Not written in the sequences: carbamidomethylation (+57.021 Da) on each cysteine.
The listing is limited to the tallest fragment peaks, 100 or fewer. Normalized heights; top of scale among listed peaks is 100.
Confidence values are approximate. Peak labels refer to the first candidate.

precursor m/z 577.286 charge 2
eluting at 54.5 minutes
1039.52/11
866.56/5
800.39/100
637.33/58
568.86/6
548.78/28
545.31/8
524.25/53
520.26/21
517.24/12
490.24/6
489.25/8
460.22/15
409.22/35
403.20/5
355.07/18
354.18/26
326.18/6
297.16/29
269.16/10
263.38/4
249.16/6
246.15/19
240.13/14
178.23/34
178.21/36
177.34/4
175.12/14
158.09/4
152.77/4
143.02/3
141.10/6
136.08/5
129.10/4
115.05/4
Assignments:
175.12,y1 +R
246.15,y2 +A
409.22,y3 +Y
524.25,y4 +D
637.33,y5 +L
800.39,y6 +Y
354.18,b2 +(-17.03)-QK(+114.04)
517.24,b3 +Y
158.09,y1-NH3
326.18,a2
489.25,a3
136.08,imm. Y
Sequence: (-17.03)-QK(+114.04)YLDYAR - 99%
Mods: cyclisation to pyroglutamate on the N-terminus and a diglycine remnant of ubiquitin on K2; Chemical formula: C52H76N14O16; Share of listed intensity explained: 55%; Bonds covered: 6 of 7; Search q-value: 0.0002; From protein: Melanoma-associated antigen D2 (MAGED2, Q9UNF1); Taxon: Homo sapiens; Measured neutral mass: 1152.557 Da; Stretches of unproven order: Q1-K2

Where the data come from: The specimen is from Homo sapiens. The sample: strain: HEK293T; material: cells; genotype: mysterin RING finger and RZ finger mutant (H4014N/H4509A) overexpression; extract: K-ε-GG ubiquitin remnant peptide enrichment. For digestion, trypsin was used. Instrument: Orbitrap Fusion Lumos; fragmentation: HCD.